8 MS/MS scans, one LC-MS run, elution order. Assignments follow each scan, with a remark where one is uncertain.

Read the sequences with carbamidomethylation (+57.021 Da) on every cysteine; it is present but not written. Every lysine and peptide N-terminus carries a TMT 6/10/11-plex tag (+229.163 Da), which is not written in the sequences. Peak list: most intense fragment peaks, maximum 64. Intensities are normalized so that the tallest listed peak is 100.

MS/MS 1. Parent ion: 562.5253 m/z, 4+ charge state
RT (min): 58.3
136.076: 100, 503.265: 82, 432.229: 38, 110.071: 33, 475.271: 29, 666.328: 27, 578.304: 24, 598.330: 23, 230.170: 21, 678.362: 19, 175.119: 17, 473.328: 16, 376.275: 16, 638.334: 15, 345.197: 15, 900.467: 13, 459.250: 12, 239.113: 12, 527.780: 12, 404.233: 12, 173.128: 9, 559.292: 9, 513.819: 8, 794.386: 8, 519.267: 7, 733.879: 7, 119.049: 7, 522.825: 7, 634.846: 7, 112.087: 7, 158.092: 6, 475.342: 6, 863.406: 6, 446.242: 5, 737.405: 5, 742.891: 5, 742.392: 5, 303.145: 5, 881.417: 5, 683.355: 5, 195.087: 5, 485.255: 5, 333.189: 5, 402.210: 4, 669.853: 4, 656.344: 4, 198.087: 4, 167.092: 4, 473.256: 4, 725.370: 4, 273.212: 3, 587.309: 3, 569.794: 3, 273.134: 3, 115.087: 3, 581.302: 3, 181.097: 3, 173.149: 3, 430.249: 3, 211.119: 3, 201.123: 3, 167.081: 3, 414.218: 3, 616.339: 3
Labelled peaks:
mz,ion
175.119,y1 +R
333.189,y3 +AS
345.197,b1 +D
432.229,b2 +S
503.265,b3 +A
666.328,b4 +Y
794.386,b5 +Q
881.417,b6 +S
158.092,y1-NH3
402.210,y4-H3PO4
598.330,y6-H3PO4
459.250,y8-H3PO4²⁺
527.780,y9-H3PO4²⁺
578.304,y10-H3PO4²⁺
634.846,y11-H3PO4²⁺
678.362,y12-H3PO4²⁺
742.392,y13-H3PO4²⁺
414.218,b2-H2O
485.255,b3-H2O
863.406,b6-H2O
404.233,a2
475.271,a3
638.334,a4
173.128,internal SI-CO
201.123,internal SI
211.119,internal TH-CO
239.113,internal TH
110.071,immonium H
112.087,immonium R-NH3
136.076,immonium Y
230.170,tag ion
742.891,y13-H3PO4²⁺ M+1
Candidates: {"DSAYQSITHYRPVS(+79.97)ASR": "secure"}

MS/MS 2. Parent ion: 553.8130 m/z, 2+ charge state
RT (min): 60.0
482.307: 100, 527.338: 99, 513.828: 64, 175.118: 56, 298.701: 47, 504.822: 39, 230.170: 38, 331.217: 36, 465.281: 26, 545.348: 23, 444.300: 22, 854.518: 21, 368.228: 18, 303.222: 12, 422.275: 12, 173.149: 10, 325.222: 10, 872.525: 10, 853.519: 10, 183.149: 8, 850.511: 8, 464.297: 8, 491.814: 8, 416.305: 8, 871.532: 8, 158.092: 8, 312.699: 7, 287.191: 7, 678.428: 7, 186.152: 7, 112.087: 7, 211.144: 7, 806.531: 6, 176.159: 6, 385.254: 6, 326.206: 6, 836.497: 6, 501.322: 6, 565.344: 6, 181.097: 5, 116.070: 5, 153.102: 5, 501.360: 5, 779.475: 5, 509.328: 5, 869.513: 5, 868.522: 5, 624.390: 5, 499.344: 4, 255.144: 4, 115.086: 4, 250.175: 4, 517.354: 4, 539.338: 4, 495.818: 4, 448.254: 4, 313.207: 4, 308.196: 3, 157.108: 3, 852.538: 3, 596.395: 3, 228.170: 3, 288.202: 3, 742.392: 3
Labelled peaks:
mz,ion
175.118,y1 +R
288.202,y2 +L
385.254,y3 +P
482.307,y4 +P
331.217,b1 +T
444.300,b2 +L
157.108,y1-H2O
158.092,y1-NH3
368.228,y3-NH3
464.297,y4-H2O
465.281,y4-NH3
565.344,y5-H3PO4
678.428,y6-H3PO4
527.338,b3-H3PO4
624.390,b4-H3PO4
303.222,a1
416.305,a2
504.822,p-H3PO4²⁺
183.149,internal PL-CO
211.144,internal PL
308.196,internal PPL
112.087,immonium R-NH3
230.170,tag ion
Candidates: {"TLT(+79.97)PPLR": "secure"}

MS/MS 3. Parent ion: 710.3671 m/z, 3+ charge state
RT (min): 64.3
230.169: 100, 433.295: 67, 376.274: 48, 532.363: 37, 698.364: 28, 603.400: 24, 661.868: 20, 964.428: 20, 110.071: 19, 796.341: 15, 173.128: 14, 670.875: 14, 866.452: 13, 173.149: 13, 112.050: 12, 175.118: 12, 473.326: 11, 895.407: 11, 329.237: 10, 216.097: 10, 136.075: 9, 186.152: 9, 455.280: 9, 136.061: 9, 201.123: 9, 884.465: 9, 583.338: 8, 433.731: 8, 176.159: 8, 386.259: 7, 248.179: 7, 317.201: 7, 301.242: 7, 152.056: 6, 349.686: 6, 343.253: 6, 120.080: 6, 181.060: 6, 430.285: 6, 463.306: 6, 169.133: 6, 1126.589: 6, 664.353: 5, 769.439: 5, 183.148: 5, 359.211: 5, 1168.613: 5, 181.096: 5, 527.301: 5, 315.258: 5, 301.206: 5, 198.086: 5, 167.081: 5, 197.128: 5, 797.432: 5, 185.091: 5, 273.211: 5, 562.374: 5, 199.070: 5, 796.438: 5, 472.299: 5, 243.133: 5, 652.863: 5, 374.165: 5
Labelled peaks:
mz,ion
376.274,y1 +K
433.295,y2 +G
532.363,y3 +V
603.400,y4 +A
329.237,b1 +V
386.259,b2 +G
796.341,b5 +S(+79.97)QD
895.407,b6 +V
455.280,b3-H3PO4
583.338,b4-H3PO4
698.364,b5-H3PO4
797.432,b6-H3PO4
884.465,b7-H3PO4
964.428,b7-H2O
1126.589,b9-H3PO4
301.242,a1
173.128,internal SL-CO
198.086,internal SQ-H2O
201.123,internal SL
216.097,internal SQ
243.133,internal LE
374.165,internal SSQA
230.169,tag ion
Candidates: {"VGS(+79.97)QDVSLESSQAVGK": "secure"}

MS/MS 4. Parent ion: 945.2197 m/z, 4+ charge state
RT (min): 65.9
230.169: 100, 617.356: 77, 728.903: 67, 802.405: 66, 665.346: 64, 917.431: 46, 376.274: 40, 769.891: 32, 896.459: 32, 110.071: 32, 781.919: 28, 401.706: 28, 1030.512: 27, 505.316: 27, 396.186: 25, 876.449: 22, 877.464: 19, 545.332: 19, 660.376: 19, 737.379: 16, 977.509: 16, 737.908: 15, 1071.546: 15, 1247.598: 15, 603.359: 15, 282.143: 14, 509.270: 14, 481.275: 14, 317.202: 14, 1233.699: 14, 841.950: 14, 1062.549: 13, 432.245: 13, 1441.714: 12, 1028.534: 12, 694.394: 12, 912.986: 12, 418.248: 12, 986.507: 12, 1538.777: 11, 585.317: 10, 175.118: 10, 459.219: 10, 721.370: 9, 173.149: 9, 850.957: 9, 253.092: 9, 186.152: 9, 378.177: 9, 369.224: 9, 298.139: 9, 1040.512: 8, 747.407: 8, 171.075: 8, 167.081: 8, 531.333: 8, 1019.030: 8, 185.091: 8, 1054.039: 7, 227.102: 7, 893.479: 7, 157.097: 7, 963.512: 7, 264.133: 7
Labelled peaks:
mz,ion
376.274,y1 +K
505.316,y2 +E
665.346,y3 +C
802.405,y4 +H
401.706,y4²⁺
917.431,y5 +D
459.219,y5²⁺
1030.512,y6 +I
1441.714,y10
721.370,y10²⁺
1538.777,y11 +P
769.891,y11²⁺
317.202,b1 +S
418.248,b2 +T
531.333,b3 +L
660.376,b4 +E
747.407,b5 +S
876.449,b6 +E
1233.699,b7 +K
617.356,b7²⁺
694.394,b9²⁺ +PG
728.903,b10-H3PO4²⁺
841.950,b12-H3PO4²⁺
877.464,b13-H3PO4²⁺
912.986,b14-H3PO4²⁺
977.509,b15-H3PO4²⁺
1071.546,b17-H3PO4²⁺
157.097,internal SP-CO
167.081,internal SP-H2O
185.091,internal SP
227.102,internal PE
253.092,internal DH
264.133,internal SPP-H2O
282.143,internal SPP
298.139,internal PEA
396.186,internal PPSN
509.270,internal PPSNI
110.071,immonium H
230.169,tag ion
Candidates: {"STLESEKPGS(+79.97)PEAAETSPPSNIIDHCEK": "secure"}

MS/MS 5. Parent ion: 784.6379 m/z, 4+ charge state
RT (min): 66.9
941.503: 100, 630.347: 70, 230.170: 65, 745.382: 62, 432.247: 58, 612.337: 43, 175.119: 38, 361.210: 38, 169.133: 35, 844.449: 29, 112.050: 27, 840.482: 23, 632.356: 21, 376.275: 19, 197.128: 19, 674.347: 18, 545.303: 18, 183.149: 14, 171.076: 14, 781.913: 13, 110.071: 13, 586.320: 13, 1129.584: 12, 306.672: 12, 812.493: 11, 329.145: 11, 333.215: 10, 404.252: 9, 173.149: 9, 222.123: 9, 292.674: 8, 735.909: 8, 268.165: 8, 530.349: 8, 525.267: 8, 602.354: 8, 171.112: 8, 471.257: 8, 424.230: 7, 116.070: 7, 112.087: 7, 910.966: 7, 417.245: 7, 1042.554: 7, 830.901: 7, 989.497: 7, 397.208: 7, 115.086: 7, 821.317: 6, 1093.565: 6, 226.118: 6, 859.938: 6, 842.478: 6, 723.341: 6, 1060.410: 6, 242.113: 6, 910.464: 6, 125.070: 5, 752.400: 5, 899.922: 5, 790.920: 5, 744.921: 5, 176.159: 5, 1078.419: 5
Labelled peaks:
mz,ion
175.119,y1 +R
417.245,y3 +IE
545.303,y4 +Q
674.347,y5 +E
745.382,y6 +A
844.449,y7 +V
941.503,y8 +P
471.257,y8²⁺
1042.554,y9 +T
1129.584,y10 +S
361.210,b1 +M
432.247,b2 +A
630.347,b4 +PT
840.482,b6 +PI
830.901,b13²⁺
612.337,b4-H2O
632.356,b10-H3PO4²⁺
781.913,b13-H3PO4²⁺
333.215,a1
404.252,a2
602.354,a4
812.493,a6
169.133,internal PV-CO
171.112,internal VA
197.128,internal PV
268.165,internal PVA
329.145,internal AEQ
397.208,internal PVAE
525.267,internal PVAEQ
112.087,immonium R-NH3
230.170,tag ion
Candidates: {"MAPTPIPTRS(+79.97)PSDSSTASTPVAEQIER": "favoured", "MAPTPIPT(+79.97)RSPSDSSTASTPVAEQIER": "outside chance"}

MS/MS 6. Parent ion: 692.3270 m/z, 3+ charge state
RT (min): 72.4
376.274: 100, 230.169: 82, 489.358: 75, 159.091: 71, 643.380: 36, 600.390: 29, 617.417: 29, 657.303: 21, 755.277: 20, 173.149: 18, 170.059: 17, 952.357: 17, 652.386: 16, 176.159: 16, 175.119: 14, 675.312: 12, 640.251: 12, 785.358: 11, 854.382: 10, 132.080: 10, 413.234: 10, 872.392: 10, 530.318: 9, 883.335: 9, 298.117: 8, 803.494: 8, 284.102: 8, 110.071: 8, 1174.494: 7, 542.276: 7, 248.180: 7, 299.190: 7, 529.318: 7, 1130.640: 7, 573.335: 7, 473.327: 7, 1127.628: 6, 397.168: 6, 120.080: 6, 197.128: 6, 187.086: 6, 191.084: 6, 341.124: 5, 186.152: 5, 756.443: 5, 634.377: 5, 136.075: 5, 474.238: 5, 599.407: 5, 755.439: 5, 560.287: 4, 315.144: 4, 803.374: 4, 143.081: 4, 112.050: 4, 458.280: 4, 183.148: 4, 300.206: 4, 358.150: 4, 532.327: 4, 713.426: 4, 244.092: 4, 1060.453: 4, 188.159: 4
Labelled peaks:
mz,ion
376.274,y1 +K
489.358,y2 +I
617.417,y3 +Q
803.494,y4 +W
397.168,b1 +S(+79.97)
640.251,b3 +NE
755.277,b4 +D
883.335,b5 +Q
599.407,y3-H2O
600.390,y3-NH3
413.234,b2-H3PO4
542.276,b3-H3PO4
657.303,b4-H3PO4
785.358,b5-H3PO4
872.392,b6-H3PO4
952.357,b6-H2O
1060.453,b8-H3PO4
1174.494,b9-H3PO4
244.092,internal NE
315.144,internal WQ
358.150,internal GNW
159.091,immonium W
230.169,tag ion
Candidates: {"S(+79.97)NEDQSMGNWQIK": "secure"}

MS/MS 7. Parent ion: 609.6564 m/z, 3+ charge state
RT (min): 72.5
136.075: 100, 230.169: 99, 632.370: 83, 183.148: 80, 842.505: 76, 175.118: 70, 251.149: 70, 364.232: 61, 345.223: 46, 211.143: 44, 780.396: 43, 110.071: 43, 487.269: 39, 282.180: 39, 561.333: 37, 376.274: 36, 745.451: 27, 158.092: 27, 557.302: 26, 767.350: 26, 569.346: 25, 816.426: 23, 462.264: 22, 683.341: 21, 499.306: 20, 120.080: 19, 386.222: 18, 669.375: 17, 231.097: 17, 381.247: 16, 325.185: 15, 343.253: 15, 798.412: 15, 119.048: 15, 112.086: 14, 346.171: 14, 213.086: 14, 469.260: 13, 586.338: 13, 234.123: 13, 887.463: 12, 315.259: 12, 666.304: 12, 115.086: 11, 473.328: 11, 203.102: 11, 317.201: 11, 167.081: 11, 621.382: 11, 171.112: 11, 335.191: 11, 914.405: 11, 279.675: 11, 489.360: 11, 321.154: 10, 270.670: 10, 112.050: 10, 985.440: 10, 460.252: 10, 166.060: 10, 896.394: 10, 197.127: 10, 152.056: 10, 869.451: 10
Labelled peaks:
mz,ion
175.118,y1 +R
462.264,y4 +VTS
561.333,y5 +V
632.370,y6 +A
745.451,y7 +I
842.505,y8 +P
317.201,b1 +S
914.405,b6
985.440,b7 +A
158.092,y1-NH3
346.171,y3-NH3
386.222,b2-H3PO4
487.269,b3-H3PO4
586.338,b4-H3PO4
666.304,b4-H2O
767.350,b5-H2O
816.426,b6-H3PO4
896.394,b6-H2O
887.463,b7-H3PO4
282.180,internal API
381.247,internal PIAV
112.086,immonium R-NH3
230.169,tag ion
Candidates: {"SS(+79.97)TVTEAPIAVVTSR": "probable", "SST(+79.97)VTEAPIAVVTSR": "outside chance"}

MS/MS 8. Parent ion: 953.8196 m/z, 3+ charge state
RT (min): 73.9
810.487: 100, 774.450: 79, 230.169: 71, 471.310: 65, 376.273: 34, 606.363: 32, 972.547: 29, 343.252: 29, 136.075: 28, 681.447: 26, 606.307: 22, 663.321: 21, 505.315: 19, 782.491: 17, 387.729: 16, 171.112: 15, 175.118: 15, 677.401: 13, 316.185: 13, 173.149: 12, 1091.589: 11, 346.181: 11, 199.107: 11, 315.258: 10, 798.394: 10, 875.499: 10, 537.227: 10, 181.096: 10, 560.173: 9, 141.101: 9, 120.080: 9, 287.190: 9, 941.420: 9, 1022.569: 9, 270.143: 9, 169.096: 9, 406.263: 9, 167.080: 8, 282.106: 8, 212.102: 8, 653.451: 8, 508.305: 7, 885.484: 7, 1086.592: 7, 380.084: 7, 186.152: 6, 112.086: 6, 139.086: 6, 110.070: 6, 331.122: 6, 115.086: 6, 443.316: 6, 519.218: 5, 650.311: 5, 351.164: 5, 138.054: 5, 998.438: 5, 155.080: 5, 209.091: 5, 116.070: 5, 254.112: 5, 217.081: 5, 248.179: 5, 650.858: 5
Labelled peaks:
mz,ion
376.273,y1 +K
505.315,y2 +E
606.363,y3 +T
677.401,y4 +A
774.450,y5 +P
387.729,y5²⁺
875.499,y6 +T
972.547,y7 +P
1086.592,y8 +N
343.252,b1 +I
471.310,b2 +Q
681.447,b4 +PL
810.487,b5 +E
1022.569,b7 +PD
1091.589,b8-H3PO4
315.258,a1
443.316,a2
653.451,a4
782.491,a5
141.101,internal PA-CO
169.096,internal PA
171.112,internal GL
181.096,internal PT-H2O
199.107,internal PT
212.102,internal NP
217.081,internal SE
270.143,internal TPA
331.122,internal SEN
380.084,internal PDS(+79.97)
230.169,tag ion
Candidates: {"IQPLEPDS(+79.97)PTGLSENPTPATEK": "probable", "IQPLEPDSPTGLS(+79.97)ENPTPATEK": "outside chance"}

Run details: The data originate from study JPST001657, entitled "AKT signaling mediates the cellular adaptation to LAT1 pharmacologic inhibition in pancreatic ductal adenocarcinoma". The sample was sourced from Homo sapiens. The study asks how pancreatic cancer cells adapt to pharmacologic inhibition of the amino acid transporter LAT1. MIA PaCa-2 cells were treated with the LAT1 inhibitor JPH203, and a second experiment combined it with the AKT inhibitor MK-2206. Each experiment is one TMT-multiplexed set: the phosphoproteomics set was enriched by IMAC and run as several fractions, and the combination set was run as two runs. Proteins were digested with trypsin. What were the spectra measured on? Q Exactive.